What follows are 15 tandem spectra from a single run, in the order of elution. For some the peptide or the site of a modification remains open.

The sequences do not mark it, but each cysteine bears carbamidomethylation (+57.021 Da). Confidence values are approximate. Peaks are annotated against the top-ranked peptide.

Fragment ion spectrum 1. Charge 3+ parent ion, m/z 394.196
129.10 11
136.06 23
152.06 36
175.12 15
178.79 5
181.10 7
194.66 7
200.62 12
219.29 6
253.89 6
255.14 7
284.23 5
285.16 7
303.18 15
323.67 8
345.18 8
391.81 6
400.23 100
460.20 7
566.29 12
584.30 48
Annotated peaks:
175.12  y1 +R
303.18  y2 +Q
400.23  y3 +P
200.62  y3(2+)
255.14  b3-18
584.30  b6-98
Potential peptides:
  GSKES[Phospho]LVPQR - 55%
  GS[Phospho]KESLVPQR - 35%

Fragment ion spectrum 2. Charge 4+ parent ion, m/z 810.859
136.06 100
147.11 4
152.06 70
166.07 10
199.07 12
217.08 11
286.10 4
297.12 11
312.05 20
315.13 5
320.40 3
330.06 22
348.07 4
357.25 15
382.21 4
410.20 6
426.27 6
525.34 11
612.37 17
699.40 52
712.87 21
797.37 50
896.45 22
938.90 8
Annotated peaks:
147.11  y1 +K
357.25  y3 +PL
797.37  y7
896.45  y8 +V
315.13  b3 +EAN
426.27  y4-98
525.34  y5-98
612.37  y6-98
699.40  y7-98
297.12  b3-18
410.20  b4-18
199.07  internal SE-18
217.08  internal SE
Potential peptides:
  EANLQQNEEKNHSDSSTSESEVSSVS[Phospho]PLK - 90%
Formula: C127H207N38O59P

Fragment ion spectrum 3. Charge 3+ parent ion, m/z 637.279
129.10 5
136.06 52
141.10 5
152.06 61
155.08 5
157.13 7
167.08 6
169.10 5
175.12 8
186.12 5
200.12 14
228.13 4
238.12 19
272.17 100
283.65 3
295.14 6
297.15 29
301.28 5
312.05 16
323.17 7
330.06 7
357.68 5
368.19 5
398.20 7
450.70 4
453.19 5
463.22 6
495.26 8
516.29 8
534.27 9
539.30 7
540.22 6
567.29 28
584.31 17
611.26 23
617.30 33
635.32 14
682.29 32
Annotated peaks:
175.12  y1 +R
272.17  y2 +P
453.19  y3 +T[Phospho]
540.22  y4 +S
611.26  y5 +A
682.29  y6 +A
584.31  y6-98
167.08  b2-98
238.12  b3-98
295.14  b4-98
534.27  b7-98
635.32  b8-98
141.10  internal PA-28
155.08  internal GP
169.10  internal PA
297.15  internal PAQ
323.17  internal PAGP
368.19  internal PAQA
398.20  internal TPAQ
567.29  internal PAQAQA
Potential peptides:
  S[Phospho]PAGPAATPAQAQAAST[Phospho]PR - 90%
Formula: C73H122N24O32P2

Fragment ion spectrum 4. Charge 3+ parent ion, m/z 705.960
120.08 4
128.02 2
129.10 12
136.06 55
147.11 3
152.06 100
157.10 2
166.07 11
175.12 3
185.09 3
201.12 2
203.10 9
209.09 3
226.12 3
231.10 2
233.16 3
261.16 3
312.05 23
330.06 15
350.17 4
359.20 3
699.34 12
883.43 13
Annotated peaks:
175.12  y1 +R
359.20  y3 +SP
699.34  y6 +PQD
350.17  y6(2+)
883.43  y8 +PS
231.10  b2 +TE
203.10  a2
120.08  Imm-F
Potential peptides:
  TEM[Oxidation]DKSPFNS[Phospho]PSPQDSPR - 50%
  TEM[Oxidation]DKS[Phospho]PFNSPSPQDSPR - 40%

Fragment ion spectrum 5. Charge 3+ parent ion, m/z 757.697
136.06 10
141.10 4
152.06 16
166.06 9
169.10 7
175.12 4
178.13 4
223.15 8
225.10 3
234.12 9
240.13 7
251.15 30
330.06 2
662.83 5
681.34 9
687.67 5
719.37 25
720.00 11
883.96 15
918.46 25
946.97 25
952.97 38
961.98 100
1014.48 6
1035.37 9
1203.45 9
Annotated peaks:
175.12  y1 +R
1014.48  y8
662.83  y11(2+) +GPR
719.37  y12(2+) +L
883.96  y15(2+) +SLE
720.00  y18(3+) +HSS[Phospho]
251.15  b2 +LH
918.46  y16-98(2+)
961.98  y17-98(2+)
223.15  a2
225.10  internal HS
Potential peptides:
  LHSS[Phospho]SLELGPRPLEQENER - 80%

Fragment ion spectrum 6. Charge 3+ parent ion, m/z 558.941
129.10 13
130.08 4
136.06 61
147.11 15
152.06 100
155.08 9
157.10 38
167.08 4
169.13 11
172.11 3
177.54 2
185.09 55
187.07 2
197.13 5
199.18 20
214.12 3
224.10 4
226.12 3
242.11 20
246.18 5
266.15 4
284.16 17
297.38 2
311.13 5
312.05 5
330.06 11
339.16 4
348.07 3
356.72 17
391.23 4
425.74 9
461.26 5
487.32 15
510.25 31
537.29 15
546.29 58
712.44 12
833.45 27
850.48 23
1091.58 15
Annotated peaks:
147.11  y1 +K
246.18  y2 +V
487.32  y4 +LQ
712.44  y6 +PQ
356.72  y6(2+)
185.09  b2 +SP
284.16  b3 +V
129.10  y1-18
130.08  y1-17
391.23  y7-98(2+)
167.08  b2-18
266.15  b3-18
157.10  a2
224.10  internal SPG-18
242.11  internal SPG
339.16  internal PSPG
Potential peptides:
  SPVPSPGSSS[Phospho]PQLQVK - 70%
  SPVPS[Phospho]PGSSSPQLQVK - 10%

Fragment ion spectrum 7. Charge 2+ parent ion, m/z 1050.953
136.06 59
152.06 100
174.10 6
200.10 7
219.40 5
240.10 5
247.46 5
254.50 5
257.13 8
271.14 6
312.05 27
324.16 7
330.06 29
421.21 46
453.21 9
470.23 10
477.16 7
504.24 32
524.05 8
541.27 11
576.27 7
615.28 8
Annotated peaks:
324.16  y3 +TGF
421.21  y4 +P
271.14  b3 +AAQ
470.23  b5 +QA
541.27  b6 +A
504.24  y5-98
453.21  b5-17
Potential peptides:
  AAQQAASSSGQGQQAQT[Phospho]PTGF - 60%
  AAQQAASS[Phospho]SGQGQQAQTPTGF - 10%
  AAQQAASSS[Phospho]GQGQQAQTPTGF - 10%
  AAQQAAS[Phospho]SSGQGQQAQTPTGF - 10%

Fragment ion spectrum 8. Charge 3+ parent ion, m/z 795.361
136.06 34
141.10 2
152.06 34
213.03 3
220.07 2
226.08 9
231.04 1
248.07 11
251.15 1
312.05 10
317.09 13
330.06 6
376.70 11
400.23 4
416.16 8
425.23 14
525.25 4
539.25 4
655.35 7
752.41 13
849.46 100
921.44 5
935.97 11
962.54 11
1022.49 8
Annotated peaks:
400.23  y4
655.35  y7 +PSA
752.41  y8 +P
376.70  y8(2+)
849.46  y9 +P
425.23  y9(2+)
962.54  y10 +L
935.97  y19(2+)
248.07  b2 +SC
317.09  b3-98
416.16  b4-98
220.07  a2
251.15  internal HL
Potential peptides:
  SCS[Phospho]VTDAVAEQGHLPPPSAPAGR - 85%
Formula: C96H155N30O37PS

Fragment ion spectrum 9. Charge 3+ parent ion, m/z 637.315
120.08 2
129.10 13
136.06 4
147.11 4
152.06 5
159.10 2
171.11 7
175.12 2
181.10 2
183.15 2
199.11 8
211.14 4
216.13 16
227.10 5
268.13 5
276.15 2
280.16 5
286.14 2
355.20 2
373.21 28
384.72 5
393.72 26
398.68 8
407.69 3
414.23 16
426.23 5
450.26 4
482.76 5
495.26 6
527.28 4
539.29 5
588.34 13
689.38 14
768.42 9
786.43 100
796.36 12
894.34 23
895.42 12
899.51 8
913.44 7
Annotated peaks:
147.11  y1 +K
276.15  y2 +E
373.21  y3 +P
588.34  y5 +SK
689.38  y6 +T
786.43  y7 +P
393.72  y7(2+)
899.51  y8 +L
450.26  y8(2+)
199.11  b2 +TP
527.28  b5 +LSQ
129.10  y1-18
355.20  y3-18
768.42  y7-18
384.72  y7-18(2+)
181.10  b2-18
894.34  b8-18
913.44  b9-98
171.11  a2
183.15  internal PL-28
211.14  internal PL
216.13  internal SK
227.10  internal PE
268.13  internal PTS-18
286.14  internal PTS
414.23  internal PTSK
426.23  internal PLSQ
Potential peptides:
  TPLSQSMS[Phospho]VLPTSKPEK - 35%
  TPLSQS[Phospho]MSVLPTSKPEK - 35%
  TPLS[Phospho]QSMSVLPTSKPEK - 15%
  T[Phospho]PLSQSMSVLPTSKPEK - 10%

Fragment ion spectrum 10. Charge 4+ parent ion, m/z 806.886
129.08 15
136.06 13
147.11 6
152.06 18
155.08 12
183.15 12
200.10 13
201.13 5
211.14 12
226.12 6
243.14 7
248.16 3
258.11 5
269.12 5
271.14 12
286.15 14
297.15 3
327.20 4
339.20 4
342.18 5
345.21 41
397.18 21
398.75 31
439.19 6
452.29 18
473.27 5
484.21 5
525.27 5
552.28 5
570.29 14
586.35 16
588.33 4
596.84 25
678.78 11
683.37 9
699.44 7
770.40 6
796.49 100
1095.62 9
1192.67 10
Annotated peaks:
147.11  y1 +K
248.16  y2 +T
345.21  y3 +P
473.27  y4 +Q
586.35  y5 +L
699.44  y6 +L
796.49  y7 +P
398.75  y7(2+)
1095.62  y11
1192.67  y12 +P
596.84  y12(2+)
200.10  b3 +GAA
271.14  b4 +A
342.18  b5 +A
570.29  b7 +DL
683.37  b8 +L
770.40  b9 +S
327.20  y3-18
588.33  y12-17(2+)
439.19  b6-18
552.28  b7-18
243.14  a4
155.08  internal PG
183.15  internal PL-28
211.14  internal PL
226.12  internal QP
258.11  internal AAD
269.12  internal PGGG
339.20  internal QPL
397.18  internal PGGGQ
452.29  internal QPLL
Potential peptides:
  GAAAADLLSSS[Phospho]PESQHGGTQSPGGGQPLLQPTK - 40%
  GAAAADLLSSSPESQHGGTQS[Phospho]PGGGQPLLQPTK - 25%
  GAAAADLLSSSPES[Phospho]QHGGTQSPGGGQPLLQPTK - 10%
  GAAAADLLSS[Phospho]SPESQHGGTQSPGGGQPLLQPTK - 5%

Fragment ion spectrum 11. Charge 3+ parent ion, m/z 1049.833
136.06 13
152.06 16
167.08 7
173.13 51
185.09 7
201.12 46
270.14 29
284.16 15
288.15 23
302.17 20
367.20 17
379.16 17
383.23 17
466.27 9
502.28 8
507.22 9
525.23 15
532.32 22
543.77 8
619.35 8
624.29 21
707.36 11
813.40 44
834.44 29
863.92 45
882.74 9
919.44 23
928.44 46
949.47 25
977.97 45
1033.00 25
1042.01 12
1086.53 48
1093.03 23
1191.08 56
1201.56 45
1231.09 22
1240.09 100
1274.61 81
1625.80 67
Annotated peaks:
532.32  y4
619.35  y5 +S
834.44  y7 +NT
949.47  y8 +D
1086.53  y9 +H
543.77  y9(2+)
1201.56  y10 +D
707.36  y12(2+) +LV
1625.80  y14 +PD
813.40  y14(2+)
863.92  y15(2+) +T
928.44  y16(2+) +E
977.97  y17(2+) +V
1042.01  y18(2+) +Q
201.12  b2 +TV
288.15  b3 +S
502.28  b5 +LT
919.44  y16-18(2+)
1033.00  y18-18(2+)
270.14  b3-18
383.23  b4-18
1274.61  b12-18
173.13  a2
167.08  internal SP-18
185.09  internal SP
284.16  internal SLT-18
302.17  internal SLT
Potential peptides:
  TVSLTPS[Phospho]PTTQVETPDLVDHDNTSPLFR - 85%
  TVSLTPSPT[Phospho]TQVETPDLVDHDNTSPLFR - 10%
Formula: C133H212N35O51P

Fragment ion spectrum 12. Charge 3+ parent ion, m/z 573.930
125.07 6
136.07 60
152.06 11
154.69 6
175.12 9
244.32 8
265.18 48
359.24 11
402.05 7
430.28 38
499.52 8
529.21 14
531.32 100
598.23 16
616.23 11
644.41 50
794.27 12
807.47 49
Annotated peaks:
175.12  y1 +R
359.24  y3 +AL
430.28  y4 +A
531.32  y5 +T
644.41  y6 +I
807.47  y7 +Y
529.21  b6-98
616.23  b7-98
136.07  Imm-Y
Potential peptides:
  AS[Phospho]GEMASAQYITAALR - 85%
  ASGEMAS[Phospho]AQYITAALR - 15%
Formula: C69H115N20O27PS

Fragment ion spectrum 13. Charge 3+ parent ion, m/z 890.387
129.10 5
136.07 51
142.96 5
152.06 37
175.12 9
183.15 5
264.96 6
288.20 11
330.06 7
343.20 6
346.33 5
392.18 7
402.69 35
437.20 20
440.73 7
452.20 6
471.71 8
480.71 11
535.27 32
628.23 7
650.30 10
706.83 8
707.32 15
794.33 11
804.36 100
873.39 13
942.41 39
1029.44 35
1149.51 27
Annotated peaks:
175.12  y1 +R
288.20  y2 +L
535.27  y4 +SC
650.30  y5 +D
707.32  y6 +G
804.36  y7 +P
402.69  y7(2+)
1149.51  b12
873.39  y8-98
437.20  y8-98(2+)
480.71  y9-98(2+)
392.18  internal VEY
136.07  Imm-Y
Potential peptides:
  SESGGLGVSM[Oxidation]VEYVLSSS[Phospho]PGDSCLR - 85%
Formula: C106H174N29O45PS2

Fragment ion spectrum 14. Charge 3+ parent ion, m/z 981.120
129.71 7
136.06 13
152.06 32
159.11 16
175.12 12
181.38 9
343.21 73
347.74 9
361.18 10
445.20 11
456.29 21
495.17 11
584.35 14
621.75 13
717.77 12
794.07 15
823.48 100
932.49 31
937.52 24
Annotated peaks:
175.12  y1 +R
343.21  y3 +PA
456.29  y4 +I
584.35  y5 +Q
823.48  y8 +PAA
937.52  y9 +N
159.11  a2
495.17  internal TDYD
Potential peptides:
  SVTDYDFAPFLNNS[Phospho]PQQNPAAQIPAR - 40%
  S[Phospho]VTDYDFAPFLNNSPQQNPAAQIPAR - 10%
  SVT[Phospho]DYDFAPFLNNSPQQNPAAQIPAR - 5%

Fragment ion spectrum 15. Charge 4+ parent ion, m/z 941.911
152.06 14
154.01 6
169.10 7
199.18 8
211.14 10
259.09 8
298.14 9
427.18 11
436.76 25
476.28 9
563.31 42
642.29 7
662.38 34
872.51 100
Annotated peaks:
476.28  y4
563.31  y5 +S
662.38  y6 +V
872.51  y8 +PL
436.76  y8(2+)
199.18  a2
169.10  internal PA
211.14  internal PL
259.09  internal EE
298.14  internal EPA
427.18  internal EPAE
Potential peptides:
  LIS[Phospho]DFEDTDGEGGAYTDNELDEPAEEPLVSSITR - 20%
  LISDFEDTDGEGGAY[Phospho]TDNELDEPAEEPLVSSITR - 20%
  LISDFEDT[Phospho]DGEGGAYTDNELDEPAEEPLVSSITR - 10%
  LISDFEDTDGEGGAYT[Phospho]DNELDEPAEEPLVSSITR - 10%

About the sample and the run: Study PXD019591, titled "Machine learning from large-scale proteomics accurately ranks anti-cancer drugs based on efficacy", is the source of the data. Source organism: Homo sapiens. Conditions of this sample: material: cancer cell line. The proteins had been digested by trypsin. Instrument = Q Exactive Plus.